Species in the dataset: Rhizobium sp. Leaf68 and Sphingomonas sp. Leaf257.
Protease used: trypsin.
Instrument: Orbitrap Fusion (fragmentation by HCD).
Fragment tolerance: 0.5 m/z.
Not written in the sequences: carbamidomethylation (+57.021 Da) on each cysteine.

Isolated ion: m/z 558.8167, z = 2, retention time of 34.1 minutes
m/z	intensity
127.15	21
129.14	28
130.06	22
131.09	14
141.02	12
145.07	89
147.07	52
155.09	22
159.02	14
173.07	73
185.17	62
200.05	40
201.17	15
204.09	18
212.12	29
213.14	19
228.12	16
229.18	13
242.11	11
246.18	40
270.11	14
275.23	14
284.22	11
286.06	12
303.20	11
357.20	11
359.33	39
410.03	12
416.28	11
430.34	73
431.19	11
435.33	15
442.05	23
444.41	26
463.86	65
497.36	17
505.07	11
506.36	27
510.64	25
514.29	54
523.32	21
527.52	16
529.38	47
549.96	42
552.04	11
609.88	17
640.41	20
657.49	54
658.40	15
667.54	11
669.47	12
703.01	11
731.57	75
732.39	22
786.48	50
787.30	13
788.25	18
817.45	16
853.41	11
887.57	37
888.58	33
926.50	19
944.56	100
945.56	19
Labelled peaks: 147.07 y1+ +K, 246.18 y2+ +V, 359.33 y3+ +L, 430.34 y4+ +A, 529.38 y5+ +V, 657.49 y6+ +Q, 786.48 y7+ +E, 887.57 y8+ +T, 444.41 y8++, 944.56 y9+ +G, 523.32 y10++ +T, 173.07 b2+ +AT, 129.14 y1-H2O+, 228.12 y2-H2O+, 640.41 y6-NH3+, 155.09 b2-H2O+, 212.12 b3-H2O+, 853.41 b9-H2O+, 145.07 a2+, 303.20 a4+, 549.96 precursor-H2O++, 431.19 y4+ isotope, 658.40 y6+ isotope, 787.30 y7+ isotope, 945.56 y9+ isotope
Rank 1: ATGTEQVALVK - high
Calculated monoisotopic mass: 1115.6186 Da | Explained intensity: 53% | Bonds covered: 10 of 10 | From protein: 3,4-dihydroxy-2-butanone 4-phosphate synthase (ribB, A0ABU5LRI3) | Residues: 244-254